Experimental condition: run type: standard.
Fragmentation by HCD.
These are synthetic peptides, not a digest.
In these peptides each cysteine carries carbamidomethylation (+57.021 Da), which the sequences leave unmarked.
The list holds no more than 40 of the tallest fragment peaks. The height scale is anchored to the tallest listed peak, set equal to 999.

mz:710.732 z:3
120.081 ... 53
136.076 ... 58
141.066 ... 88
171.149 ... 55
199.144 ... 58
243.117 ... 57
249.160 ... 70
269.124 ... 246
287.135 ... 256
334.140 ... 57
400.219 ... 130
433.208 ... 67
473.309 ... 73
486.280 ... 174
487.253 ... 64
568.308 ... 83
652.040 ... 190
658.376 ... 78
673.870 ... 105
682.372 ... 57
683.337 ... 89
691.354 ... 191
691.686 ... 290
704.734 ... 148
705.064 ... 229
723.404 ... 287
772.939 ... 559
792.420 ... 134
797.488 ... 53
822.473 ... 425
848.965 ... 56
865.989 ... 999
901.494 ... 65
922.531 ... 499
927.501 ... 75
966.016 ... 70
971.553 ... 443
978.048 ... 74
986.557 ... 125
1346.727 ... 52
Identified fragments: y4 = 473.31 | y9 = 971.55 | y9^2 = 486.28 | y12 = 1346.73 | y12^2 = 673.87 | y13^2 = 723.40 | y14^2 = 772.94 | y15^2 = 822.47 | y16^2 = 865.99 | y17^2 = 922.53 | y18^2 = 986.56 | b3 = 287.14 | b4 = 400.22 | b5 = 487.25 | y18-17^2 = 978.05 | b2-18 = 141.07 | b3-18 = 269.12 | b6-18 = 568.31 | prec-18^3 = 704.73 | prec-17^3 = 705.06 | internal VV-28 = 171.15 | internal VV = 199.14 | imm. F = 120.08
Suggested sequence: GTQLSVVVDFLPTTAQPTKK [fairly confident, 90%]
Chemical formula: C96H160N24O30
Bond coverage: 9 of 19
Precursor neutral mass: 2129.174 Da
Residues whose order the peaks leave open: G1-T2, D9-L11, P12-Q16, P17-K20